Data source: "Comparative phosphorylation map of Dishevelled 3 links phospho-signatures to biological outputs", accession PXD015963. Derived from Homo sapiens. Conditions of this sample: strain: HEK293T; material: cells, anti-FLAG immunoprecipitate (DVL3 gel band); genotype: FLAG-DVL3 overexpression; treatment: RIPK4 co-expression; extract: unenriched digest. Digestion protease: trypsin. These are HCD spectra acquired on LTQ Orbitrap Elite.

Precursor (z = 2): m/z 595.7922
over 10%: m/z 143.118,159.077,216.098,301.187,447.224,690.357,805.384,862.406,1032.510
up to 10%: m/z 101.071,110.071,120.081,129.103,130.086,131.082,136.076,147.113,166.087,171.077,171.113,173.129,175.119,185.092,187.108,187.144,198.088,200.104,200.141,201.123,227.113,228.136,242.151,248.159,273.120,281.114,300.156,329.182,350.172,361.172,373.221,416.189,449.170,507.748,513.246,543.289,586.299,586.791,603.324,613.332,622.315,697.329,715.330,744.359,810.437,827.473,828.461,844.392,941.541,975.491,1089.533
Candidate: TGGIGDSRPPSF
Assignment confidence: 99%
Other contenders: nothing close
Mods: none
Calculated mass: 1189.5728 Da
Mass error: -2.4 ppm
Intensity explained: 84%
Bond coverage: 10 of 11
Measured neutral mass: 1189.570 Da
Order not fixed by the main ion series: P10-S11
Annotated peaks: 166.087 is y1+ +F, 350.172 is y3+ +PS, 447.224 is y4+ +P, 603.324 is y5+ +R, 690.357 is y6+ +S, 805.384 is y7+ +D, 862.406 is y8+ +G, 975.491 is y9+ +I, 1032.510 is y10+ +G, 1089.533 is y11+ +G, 159.077 is b2+ +TG, 216.098 is b3+ +G, 329.182 is b4+ +I, 744.359 is b8+, 586.299 is y5-NH3+, 844.392 is y8-H2O+, 198.088 is b3-H2O+, 131.082 is a2+, 301.187 is a4+, 586.791 is p-H2O++, 143.118 is internal-GI-CO, 171.113 is internal-GI, 185.092 is internal-PS, 228.136 is internal-GGI, 416.189 is internal-GDSR, 120.081 is imm F